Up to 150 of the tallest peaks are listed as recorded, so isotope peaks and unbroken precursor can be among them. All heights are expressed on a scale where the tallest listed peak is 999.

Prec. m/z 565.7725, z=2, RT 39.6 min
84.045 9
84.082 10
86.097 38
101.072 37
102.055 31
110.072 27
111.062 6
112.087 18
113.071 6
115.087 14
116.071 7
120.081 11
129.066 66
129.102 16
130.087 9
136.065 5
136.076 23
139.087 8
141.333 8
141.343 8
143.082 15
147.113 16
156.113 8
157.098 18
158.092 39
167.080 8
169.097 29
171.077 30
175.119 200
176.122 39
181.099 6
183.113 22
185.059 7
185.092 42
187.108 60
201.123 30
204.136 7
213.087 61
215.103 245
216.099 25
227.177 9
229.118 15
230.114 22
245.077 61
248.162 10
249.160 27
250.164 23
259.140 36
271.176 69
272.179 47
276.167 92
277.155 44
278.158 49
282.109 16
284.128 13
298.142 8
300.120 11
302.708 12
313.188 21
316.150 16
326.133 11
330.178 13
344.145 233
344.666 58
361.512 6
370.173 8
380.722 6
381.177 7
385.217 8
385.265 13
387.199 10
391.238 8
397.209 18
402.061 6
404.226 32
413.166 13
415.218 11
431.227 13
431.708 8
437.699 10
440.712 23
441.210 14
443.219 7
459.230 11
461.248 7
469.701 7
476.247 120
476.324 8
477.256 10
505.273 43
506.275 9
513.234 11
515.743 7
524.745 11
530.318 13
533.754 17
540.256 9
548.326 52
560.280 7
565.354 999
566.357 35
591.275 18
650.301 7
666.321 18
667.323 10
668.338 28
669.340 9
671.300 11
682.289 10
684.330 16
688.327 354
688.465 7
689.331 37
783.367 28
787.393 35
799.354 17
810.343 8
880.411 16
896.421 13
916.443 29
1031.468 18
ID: VDEVPDAETR
Estimated confidence: high
Chemical formula: C46H75N13O20; Precursor mass error: +4.7 ppm; Intensity explained: 44%; Bonds covered: 8 of 9; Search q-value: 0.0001; Order taken from the database: A7-E8
Ions assigned: 84.045 immonium E-H2O; 102.055 immonium E; 112.087 immonium R-NH3; 158.092 y(1)-NH3+; 175.119 y(1)+; 176.122 y(1)+ M+1; 185.092 internal PD-CO; 187.108 a(2)+; 201.123 internal EV-CO; 213.087 internal PD; 215.103 b(2)+; 229.118 internal EV; 245.077 internal DE; 259.140 y(2)-NH3+; 276.167 y(2)+; 316.150 a(3)+; 326.133 b(3)-H2O+; 344.145 b(3)+; 344.666 y(6)++; 387.199 y(3)-H2O+; 413.166 internal PDAE; 415.218 a(4)+; 443.219 b(4)+; 476.247 y(4)+; 591.275 y(5)+; 671.300 y(6)-NH3+; 688.327 y(6)+; 689.331 y(6)+ M+1; 787.393 y(7)+; 916.443 y(8)+; 1031.468 y(9)+

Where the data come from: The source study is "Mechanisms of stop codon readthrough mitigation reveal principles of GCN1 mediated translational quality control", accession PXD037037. The study's record names Caenorhabditis elegans and Homo sapiens. Protease for the digest: trypsin. The spectra come from Q Exactive HF, and fragmentation was by HCD.